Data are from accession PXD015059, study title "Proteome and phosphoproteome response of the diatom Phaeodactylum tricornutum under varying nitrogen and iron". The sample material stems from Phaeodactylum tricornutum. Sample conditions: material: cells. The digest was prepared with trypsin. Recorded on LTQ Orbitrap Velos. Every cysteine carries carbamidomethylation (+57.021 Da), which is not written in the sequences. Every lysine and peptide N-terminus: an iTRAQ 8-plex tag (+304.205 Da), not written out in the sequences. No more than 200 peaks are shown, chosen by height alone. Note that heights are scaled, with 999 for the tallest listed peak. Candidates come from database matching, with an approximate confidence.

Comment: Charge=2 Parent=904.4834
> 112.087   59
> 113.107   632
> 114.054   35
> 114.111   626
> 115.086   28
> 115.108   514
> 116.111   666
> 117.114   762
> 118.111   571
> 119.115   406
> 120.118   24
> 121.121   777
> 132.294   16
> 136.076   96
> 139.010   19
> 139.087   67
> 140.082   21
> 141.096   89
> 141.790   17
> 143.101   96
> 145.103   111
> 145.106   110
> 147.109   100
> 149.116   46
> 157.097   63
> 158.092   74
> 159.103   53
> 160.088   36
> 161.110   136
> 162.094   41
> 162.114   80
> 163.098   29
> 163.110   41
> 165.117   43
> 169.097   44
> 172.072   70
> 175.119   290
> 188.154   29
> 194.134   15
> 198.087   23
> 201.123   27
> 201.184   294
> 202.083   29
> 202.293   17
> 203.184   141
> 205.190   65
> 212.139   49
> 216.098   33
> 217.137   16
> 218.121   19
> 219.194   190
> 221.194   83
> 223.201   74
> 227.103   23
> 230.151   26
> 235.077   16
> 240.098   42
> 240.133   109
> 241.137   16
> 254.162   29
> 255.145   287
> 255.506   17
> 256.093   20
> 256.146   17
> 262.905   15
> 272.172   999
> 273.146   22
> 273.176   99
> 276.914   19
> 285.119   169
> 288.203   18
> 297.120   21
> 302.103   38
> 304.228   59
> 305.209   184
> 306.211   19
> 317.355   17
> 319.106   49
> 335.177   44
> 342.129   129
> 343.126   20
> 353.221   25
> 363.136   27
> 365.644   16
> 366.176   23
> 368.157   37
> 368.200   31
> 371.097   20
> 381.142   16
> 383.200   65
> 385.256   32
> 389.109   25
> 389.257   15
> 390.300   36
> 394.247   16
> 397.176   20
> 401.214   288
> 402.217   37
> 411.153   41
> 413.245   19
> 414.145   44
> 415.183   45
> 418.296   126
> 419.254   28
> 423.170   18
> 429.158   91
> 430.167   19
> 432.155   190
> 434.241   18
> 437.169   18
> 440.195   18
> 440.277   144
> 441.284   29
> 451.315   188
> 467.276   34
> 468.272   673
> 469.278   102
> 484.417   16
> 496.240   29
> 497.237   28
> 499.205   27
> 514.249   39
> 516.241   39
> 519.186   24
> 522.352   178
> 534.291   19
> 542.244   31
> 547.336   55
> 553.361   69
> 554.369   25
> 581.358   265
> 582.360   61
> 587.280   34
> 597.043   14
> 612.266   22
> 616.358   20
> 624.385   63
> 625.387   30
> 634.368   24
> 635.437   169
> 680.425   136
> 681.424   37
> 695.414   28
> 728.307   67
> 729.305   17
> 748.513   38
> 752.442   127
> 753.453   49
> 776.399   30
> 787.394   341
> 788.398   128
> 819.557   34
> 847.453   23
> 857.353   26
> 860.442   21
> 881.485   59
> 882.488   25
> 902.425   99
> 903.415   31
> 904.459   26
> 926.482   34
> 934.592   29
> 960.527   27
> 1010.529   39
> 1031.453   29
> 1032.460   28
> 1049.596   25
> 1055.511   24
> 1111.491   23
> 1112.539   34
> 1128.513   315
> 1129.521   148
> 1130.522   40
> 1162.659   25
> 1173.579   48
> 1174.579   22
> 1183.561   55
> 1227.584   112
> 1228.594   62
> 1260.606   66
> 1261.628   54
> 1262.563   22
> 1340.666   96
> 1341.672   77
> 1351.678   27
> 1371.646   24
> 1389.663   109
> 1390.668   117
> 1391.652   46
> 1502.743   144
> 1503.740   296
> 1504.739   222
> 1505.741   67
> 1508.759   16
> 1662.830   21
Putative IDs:
1) YIVPEDSLADEPR	highly likely
Mods: only the fixed ones | Molecular formula: C73[13C]7H126N19[15N]O27 | Monoisotopic mass: 1806.9306 Da | Precursor error: +11.9 ppm | Cleavages seen: 11 of 12 | Order not shown by the fragments: S7-L8
Ions assigned:
175.119 → y(1)
272.172 → y(2)
401.214 → y(3)
516.241 → y(4)
587.280 → y(5)
787.394 → y(7)
902.425 → y(8)
1031.453 → y(9)
1128.513 → y(10)
1227.584 → y(11)
1340.666 → y(12)
468.272 → b(1)
581.358 → b(2)
680.425 → b(3)
158.092 → y(1)-NH3
254.162 → y(2)-H2O
255.145 → y(2)-NH3
383.200 → y(3)-H2O
1111.491 → y(10)-NH3
440.277 → a(1)
553.361 → a(2)
201.123 → internal SL
227.103 → internal PE
342.129 → internal PED
429.158 → internal PEDS
542.244 → internal PEDSL
112.087 → immonium R-NH3
136.076 → immonium Y
113.107 → tag reporter
114.111 → tag reporter
115.108 → tag reporter
116.111 → tag reporter
117.114 → tag reporter
118.111 → tag reporter
119.115 → tag reporter
120.118 → tag reporter
121.121 → tag reporter
256.146 → y(2)-NH3 isotope
273.176 → y(2) isotope
402.217 → y(3) isotope
441.284 → a(1) isotope
469.278 → b(1) isotope
554.369 → a(2) isotope
582.360 → b(2) isotope
681.424 → b(3) isotope
788.398 → y(7) isotope
1032.460 → y(9) isotope
1129.521 → y(10) isotope
1130.522 → y(10) 2nd isotope
1228.594 → y(11) isotope
1341.672 → y(12) isotope